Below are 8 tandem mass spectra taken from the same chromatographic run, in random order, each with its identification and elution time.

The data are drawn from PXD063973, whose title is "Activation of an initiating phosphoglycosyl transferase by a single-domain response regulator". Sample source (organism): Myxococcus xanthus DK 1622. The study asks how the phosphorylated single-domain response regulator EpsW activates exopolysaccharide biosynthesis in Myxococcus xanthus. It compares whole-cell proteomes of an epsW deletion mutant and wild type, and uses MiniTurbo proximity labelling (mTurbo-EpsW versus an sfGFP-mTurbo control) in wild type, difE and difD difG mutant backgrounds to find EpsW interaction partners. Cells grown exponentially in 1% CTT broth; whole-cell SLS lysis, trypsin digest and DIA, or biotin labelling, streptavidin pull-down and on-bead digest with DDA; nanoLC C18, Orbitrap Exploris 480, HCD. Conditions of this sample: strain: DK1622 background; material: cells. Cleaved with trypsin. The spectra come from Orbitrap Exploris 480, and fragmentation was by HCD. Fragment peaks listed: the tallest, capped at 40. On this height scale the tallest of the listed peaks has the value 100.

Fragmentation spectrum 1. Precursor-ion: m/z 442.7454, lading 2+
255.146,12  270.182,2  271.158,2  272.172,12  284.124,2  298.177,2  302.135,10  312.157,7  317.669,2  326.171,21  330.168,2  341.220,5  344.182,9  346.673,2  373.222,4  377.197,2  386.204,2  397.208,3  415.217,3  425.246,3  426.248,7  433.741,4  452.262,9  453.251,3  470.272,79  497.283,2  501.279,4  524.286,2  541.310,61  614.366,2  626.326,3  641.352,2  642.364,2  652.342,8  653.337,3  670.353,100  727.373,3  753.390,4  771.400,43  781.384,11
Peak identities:
m/z 272.172: y2+ +PR
m/z 373.222: y3+ +T
m/z 470.272: y4+ +P
m/z 541.310: y5+ +A
m/z 271.158: y5++
m/z 670.353: y6+ +E
m/z 771.400: y7+ +T
m/z 386.204: y7++
m/z 344.182: b3+ +LTE
m/z 415.217: b4+ +A
m/z 255.146: y2-NH3+
m/z 452.262: y4-H2O+
m/z 453.251: y4-NH3+
m/z 524.286: y5-NH3+
m/z 652.342: y6-H2O+
m/z 753.390: y7-H2O+
m/z 377.197: y7-H2O++
m/z 326.171: b3-H2O+
m/z 397.208: b4-H2O+
m/z 433.741: precursor-H2O++
m/z 284.124: TEA-H2O internal
m/z 302.135: TEA internal
Peptide: LTEAPTPR, probability 0.99
Eluted at 18.5 min

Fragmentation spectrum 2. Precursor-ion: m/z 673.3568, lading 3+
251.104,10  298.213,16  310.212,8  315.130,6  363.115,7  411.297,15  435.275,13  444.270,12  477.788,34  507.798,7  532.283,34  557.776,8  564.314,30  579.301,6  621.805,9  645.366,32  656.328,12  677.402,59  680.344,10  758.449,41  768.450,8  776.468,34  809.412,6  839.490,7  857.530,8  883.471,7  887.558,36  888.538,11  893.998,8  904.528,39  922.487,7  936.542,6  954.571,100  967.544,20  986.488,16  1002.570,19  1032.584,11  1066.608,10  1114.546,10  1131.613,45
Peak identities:
m/z 435.275: y3+ +LFR
m/z 564.314: y4+ +E
m/z 677.402: y5+ +L
m/z 776.468: y6+ +V
m/z 904.528: y7+ +Q
m/z 1032.584: y8+ +Q
m/z 893.998: y15++
m/z 363.115: b3+ +AC[+57.0215]M
m/z 986.488: b9+
m/z 1114.546: b10+ +Q
m/z 557.776: b10++
m/z 621.805: b11++ +Q
m/z 922.487: b16++
m/z 758.449: y6-H2O+
m/z 507.798: y8-H2O++
Peptide: AC[+57.0215]MAKPLDVQQVLELFR, probability 0.99
Eluted at 38.7 min

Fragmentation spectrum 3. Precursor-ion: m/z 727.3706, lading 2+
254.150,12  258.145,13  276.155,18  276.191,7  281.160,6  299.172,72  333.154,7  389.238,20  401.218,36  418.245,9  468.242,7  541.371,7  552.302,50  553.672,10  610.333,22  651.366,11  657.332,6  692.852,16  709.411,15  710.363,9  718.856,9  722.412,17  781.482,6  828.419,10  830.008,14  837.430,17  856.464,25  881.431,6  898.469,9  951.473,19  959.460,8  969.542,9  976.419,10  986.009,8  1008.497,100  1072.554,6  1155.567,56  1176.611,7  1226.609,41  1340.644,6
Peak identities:
m/z 276.155: y2+ +EK
m/z 389.238: y3+ +I
m/z 552.302: y4+ +Y
m/z 651.366: y5+ +V
m/z 722.412: y6+ +A
m/z 837.430: y7+ +D
m/z 951.473: y8+ +N
m/z 1008.497: y9+ +G
m/z 1155.567: y10+ +F
m/z 1226.609: y11+ +A
m/z 1340.644: y12+ +N
m/z 299.172: b3+ +LNA
m/z 258.145: y2-H2O+
m/z 281.160: b3-H2O+
m/z 718.856: precursor-NH3++
m/z 333.154: NAF internal
Peptide: LNAFGNDAVYIEK, probability 0.99
Eluted at 24.5 min

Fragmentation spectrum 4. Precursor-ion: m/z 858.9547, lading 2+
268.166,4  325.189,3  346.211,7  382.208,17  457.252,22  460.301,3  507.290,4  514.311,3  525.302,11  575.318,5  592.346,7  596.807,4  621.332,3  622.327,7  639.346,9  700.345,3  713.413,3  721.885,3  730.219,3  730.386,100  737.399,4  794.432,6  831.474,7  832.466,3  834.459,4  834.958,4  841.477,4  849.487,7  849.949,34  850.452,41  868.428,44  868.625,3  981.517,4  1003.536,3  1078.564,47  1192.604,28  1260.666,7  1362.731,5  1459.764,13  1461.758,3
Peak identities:
m/z 457.252: y5+
m/z 700.345: y8+ +GAD
m/z 868.428: y10+ +PA
m/z 981.517: y11+ +L
m/z 1078.564: y12+ +P
m/z 1192.604: y13+ +N
m/z 596.807: y13++
m/z 1362.731: y15+ +GI
m/z 1459.764: y16+ +P
m/z 730.386: y16++
m/z 794.432: y17++ +K
m/z 525.302: b5+
m/z 639.346: b6+ +N
m/z 849.487: b8+ +PL
m/z 1260.666: b13+
m/z 737.399: b15++ +GR
m/z 507.290: b5-H2O+
m/z 621.332: b6-H2O+
m/z 622.327: b6-NH3+
m/z 831.474: b8-H2O+
m/z 832.466: b8-NH3+
m/z 849.949: precursor-H2O++
m/z 850.452: precursor-NH3++
m/z 268.166: PGI internal
m/z 325.189: INP internal
m/z 382.208: PGIN internal
m/z 592.346: PGINPL internal
Peptide: EKPGINPLPAGADGRPAG, probability 0.99
Eluted at 17.3 min

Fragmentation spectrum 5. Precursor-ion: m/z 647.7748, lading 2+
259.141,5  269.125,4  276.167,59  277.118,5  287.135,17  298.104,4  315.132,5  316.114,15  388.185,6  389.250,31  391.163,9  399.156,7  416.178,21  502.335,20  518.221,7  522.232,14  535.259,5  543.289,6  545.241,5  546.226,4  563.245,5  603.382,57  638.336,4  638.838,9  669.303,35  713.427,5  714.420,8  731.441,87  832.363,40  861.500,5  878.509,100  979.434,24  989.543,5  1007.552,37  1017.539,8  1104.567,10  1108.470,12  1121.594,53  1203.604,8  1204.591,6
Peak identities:
m/z 276.167: y2+ +TR
m/z 522.232: y4+ +MD
m/z 669.303: y5+ +F
m/z 832.363: y6+ +Y
m/z 979.434: y7+ +F
m/z 1108.470: y8+ +E
m/z 316.114: b3+ +GEE
m/z 259.141: y2-NH3+
m/z 546.226: y8-NH3++
m/z 298.104: b3-H2O+
Peptide: GEEFYFMDTR, probability 0.99
Eluted at 27.0 min

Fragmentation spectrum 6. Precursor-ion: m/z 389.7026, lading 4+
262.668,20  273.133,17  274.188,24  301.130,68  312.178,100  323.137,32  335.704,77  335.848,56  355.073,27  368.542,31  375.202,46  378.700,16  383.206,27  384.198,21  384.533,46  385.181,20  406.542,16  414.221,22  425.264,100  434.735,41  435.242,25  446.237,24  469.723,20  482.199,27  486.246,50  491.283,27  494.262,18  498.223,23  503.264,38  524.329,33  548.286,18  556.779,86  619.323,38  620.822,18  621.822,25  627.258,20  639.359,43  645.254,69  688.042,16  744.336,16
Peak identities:
m/z 548.286: y4+
m/z 619.323: y5+ +A
m/z 378.700: y6++ +H
m/z 556.779: y10++
m/z 620.822: y11++ +K
m/z 486.246: y13+++ +SE
Peptide: VSEKPTSAHAMIER, probability 0.99
Eluted at 9.5 min

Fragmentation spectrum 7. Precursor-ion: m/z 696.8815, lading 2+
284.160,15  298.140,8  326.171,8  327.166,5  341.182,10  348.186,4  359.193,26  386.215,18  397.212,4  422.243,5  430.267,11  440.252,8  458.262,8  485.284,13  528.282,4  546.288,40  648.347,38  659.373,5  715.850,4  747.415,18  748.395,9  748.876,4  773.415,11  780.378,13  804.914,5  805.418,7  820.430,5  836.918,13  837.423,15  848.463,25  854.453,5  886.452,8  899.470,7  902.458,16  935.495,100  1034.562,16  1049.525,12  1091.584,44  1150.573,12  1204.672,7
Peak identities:
m/z 386.215: y4+
m/z 485.284: y5+ +V
m/z 648.347: y6+ +Y
m/z 747.415: y7+ +V
m/z 848.463: y8+ +T
m/z 935.495: y9+ +S
m/z 1034.562: y10+ +V
m/z 1091.584: y11+ +G
m/z 1204.672: y12+ +L
m/z 359.193: b4+
m/z 458.262: b5+ +V
m/z 284.160: b3-H2O+
m/z 341.182: b4-H2O+
m/z 440.252: b5-H2O+
m/z 430.267: a5+
Peptide: STLGVSTVYVGGRP, probability 0.90
Eluted at 23.1 min

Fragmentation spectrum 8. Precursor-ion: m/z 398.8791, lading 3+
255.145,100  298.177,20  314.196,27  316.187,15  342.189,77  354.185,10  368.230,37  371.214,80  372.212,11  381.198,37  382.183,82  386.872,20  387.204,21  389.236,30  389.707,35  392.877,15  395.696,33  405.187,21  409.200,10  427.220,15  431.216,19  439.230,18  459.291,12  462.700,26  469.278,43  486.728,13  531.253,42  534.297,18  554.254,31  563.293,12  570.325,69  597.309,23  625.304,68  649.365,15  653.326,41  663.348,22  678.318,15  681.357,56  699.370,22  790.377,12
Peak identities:
m/z 255.145: y2+ +VH
m/z 368.230: y3+ +I
m/z 469.278: y4+ +T
m/z 570.325: y5+ +T
m/z 699.370: y6+ +E
m/z 427.220: y8++ +GP
m/z 342.189: b3+ +RGQ
m/z 625.304: b6+ +GPE
m/z 681.357: y6-H2O+
m/z 389.707: y7-H2O++
m/z 381.198: b4-H2O+
m/z 382.183: b4-NH3+
m/z 314.196: a3+
m/z 597.309: a6+
m/z 392.877: precursor-H2O+++
m/z 298.177: TTI-H2O internal
m/z 316.187: TTI internal
Peptide: RGQGPETTIVH, probability 0.99
Eluted at 11.2 min